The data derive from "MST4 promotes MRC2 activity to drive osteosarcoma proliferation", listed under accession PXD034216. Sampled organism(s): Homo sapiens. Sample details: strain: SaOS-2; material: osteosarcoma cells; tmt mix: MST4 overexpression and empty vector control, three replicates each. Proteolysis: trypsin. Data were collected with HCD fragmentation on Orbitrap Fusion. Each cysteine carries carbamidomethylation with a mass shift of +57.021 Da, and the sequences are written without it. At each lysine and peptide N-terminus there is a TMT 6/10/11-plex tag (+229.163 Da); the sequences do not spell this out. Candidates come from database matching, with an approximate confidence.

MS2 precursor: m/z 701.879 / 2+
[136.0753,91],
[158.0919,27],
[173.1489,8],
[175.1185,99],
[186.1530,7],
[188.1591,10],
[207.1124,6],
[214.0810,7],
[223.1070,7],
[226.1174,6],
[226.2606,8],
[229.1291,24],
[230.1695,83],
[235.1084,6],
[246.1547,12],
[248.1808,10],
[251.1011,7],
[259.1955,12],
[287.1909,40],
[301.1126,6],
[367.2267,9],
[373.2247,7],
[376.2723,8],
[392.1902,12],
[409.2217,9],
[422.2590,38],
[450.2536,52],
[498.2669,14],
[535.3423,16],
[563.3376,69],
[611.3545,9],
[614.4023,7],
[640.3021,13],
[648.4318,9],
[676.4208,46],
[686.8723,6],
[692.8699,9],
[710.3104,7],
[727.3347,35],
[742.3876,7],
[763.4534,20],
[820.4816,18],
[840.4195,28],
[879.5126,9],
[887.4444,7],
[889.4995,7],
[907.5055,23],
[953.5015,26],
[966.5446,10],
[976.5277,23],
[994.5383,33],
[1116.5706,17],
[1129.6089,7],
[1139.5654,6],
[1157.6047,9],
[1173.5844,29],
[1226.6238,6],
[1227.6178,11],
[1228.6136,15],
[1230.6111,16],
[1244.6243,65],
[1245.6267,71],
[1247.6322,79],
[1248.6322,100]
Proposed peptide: GYLISGSSYAR
Confidence in the match: very strong, 99%
Modifications: only the fixed ones
Chemical formula: C60[13C]4H100N15[15N]O19
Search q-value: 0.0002
Source protein: Cullin-associated NEDD8-dissociated protein 1 (CAND1, Q86VP6)
Protein positions: 972-982
Taxon: Homo sapiens
Neutral mass: 1401.743 Da
Peaks accounted for: y1 = 175.1185 | imm(Y) = 136.0753 | intact tag = 230.1695 | b3 = 563.3376 | b2 = 450.2536 | b4 = 676.4208 | b1 = 287.1909 | a2 = 422.2590 | y7 = 727.3347 | b8 = 994.5383 | y8 = 840.4195 | y1-NH3 = 158.0919 | y9 = 953.5015 | y2-NH3 = 229.1291 | b7 = 907.5055 | b8-H2O = 976.5277 | b5 = 763.4534 | b6 = 820.4816 | y10 = 1116.5706 | a3 = 535.3423 | y6 = 640.3021 | a1 = 259.1955 | y2 = 246.1547 | y3-NH3 = 392.1902 | a8 = 966.5446 | precursor-H2O²⁺ = 692.8699 | a7 = 879.5126 | b9 = 1157.6047 | y3 = 409.2217 | b7-H2O = 889.4995 | int(SY) = 251.1011 | int(SY-CO) = 223.1070 | y7-NH3 = 710.3104 | a9 = 1129.6089 | int(YA) = 235.1084 | int(YA-CO) = 207.1124